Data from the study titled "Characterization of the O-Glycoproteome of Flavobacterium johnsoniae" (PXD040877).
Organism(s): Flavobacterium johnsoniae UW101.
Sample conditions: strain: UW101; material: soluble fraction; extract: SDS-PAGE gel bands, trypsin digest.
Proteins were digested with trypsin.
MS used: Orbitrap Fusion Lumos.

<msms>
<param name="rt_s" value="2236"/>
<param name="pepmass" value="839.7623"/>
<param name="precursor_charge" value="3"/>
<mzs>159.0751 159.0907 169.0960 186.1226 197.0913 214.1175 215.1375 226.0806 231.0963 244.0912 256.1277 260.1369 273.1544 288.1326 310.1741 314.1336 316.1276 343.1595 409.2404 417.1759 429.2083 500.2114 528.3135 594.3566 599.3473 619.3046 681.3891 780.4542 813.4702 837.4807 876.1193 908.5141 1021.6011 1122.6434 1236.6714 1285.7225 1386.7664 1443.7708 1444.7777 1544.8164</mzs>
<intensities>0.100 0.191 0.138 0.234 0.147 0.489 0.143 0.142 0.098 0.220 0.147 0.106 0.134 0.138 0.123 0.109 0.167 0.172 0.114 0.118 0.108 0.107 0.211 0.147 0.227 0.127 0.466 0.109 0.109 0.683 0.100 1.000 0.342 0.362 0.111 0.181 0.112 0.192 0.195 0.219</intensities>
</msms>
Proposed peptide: VNETTWELTGTYTIAGVSK(cam)VYK, probability 90%
Modifications: carbamidomethylation on K19 | Molecular formula: C114H177N27O37 | Calculated mass: 2516.2799 Da | Precursor error: -5.9 ppm | Intensity explained: 83% | Cleavages seen: 15 of 21 | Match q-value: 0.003 | Taxon: Flavobacterium johnsoniae | Order not shown by the fragments: V1-N2, T4-L8, Y21-K22
Fragment annotation: 310.1741 (y2) | 409.2404 (y3) | 594.3566 (y4) | 681.3891 (y5) | 780.4542 (y6) | 837.4807 (y7) | 908.5141 (y8) | 1021.6011 (y9) | 1122.6434 (y10) | 1285.7225 (y11) | 1386.7664 (y12) | 1443.7708 (y13) | 1544.8164 (y14) | 214.1175 (b2) | 343.1595 (b3) | 197.0913 (b2-NH3) | 186.1226 (a2) | 159.0751 (internal-TG) | 215.1375 (internal-LT) | 226.0806 (internal-NE-H2O) | 231.0963 (internal-ET) | 244.0912 (internal-NE) | 260.1369 (internal-TW-CO) | 273.1544 (internal-SK(cam)) | 288.1326 (internal-TW) | 316.1276 (internal-WE) | 417.1759 (internal-TWE) | 429.2083 (internal-WEL) | 159.0907 (W immonium) | 1444.7777 (y13 M+1)